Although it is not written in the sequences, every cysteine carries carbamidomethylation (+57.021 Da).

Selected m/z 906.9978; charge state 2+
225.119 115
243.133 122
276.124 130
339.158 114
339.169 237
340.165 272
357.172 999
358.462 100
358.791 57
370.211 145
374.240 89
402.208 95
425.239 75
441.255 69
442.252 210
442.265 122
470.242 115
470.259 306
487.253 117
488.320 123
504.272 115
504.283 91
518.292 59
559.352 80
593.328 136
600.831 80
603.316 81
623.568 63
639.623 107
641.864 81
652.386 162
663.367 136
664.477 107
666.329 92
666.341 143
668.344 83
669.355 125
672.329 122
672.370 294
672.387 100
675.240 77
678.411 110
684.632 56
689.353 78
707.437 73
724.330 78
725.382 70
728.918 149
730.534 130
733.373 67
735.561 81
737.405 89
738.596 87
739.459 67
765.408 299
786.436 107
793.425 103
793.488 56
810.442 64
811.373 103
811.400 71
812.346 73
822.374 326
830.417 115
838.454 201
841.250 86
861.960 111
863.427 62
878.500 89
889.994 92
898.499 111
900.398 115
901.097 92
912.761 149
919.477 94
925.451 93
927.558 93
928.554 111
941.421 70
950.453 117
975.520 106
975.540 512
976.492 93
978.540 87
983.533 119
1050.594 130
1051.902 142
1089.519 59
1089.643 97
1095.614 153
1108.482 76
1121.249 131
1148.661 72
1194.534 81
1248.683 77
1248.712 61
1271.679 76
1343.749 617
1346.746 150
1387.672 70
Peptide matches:
1. ELNLPTGIPIVYELNK, probability 99%
PTMs: none
Chemical formula: C84H137N19O25
Share of listed intensity explained: 35%
Backbone bonds with an ion: 10 of 15
Measured neutral mass: 1811.981 Da
Specificity: one end was not made by the enzyme
Stretches of unproven order: E1-L2, P5-T6, Y12-E13, L14-K16
Peak annotations: y3 374.24; y5 666.34; y6 765.41; y7 878.50; y8 975.54; y12 1343.75; y12++ 672.39; y13++ 728.92; b2 243.13; b3 357.17; b4 470.26; b6 668.34; b7 725.38; b8 838.45; y12-H2O++ 663.37; b2-H2O 225.12; b3-H2O 339.17; a4 442.27; parent-NH3++ 898.50

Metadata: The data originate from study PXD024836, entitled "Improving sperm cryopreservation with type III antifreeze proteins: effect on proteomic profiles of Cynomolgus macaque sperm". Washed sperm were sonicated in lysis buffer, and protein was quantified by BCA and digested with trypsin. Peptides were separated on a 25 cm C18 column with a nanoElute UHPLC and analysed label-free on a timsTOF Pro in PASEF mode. Sample details: organism: Macaca fascicularis; material: sperm. Enzyme used for proteolysis: trypsin. The data come from timsTOF Pro.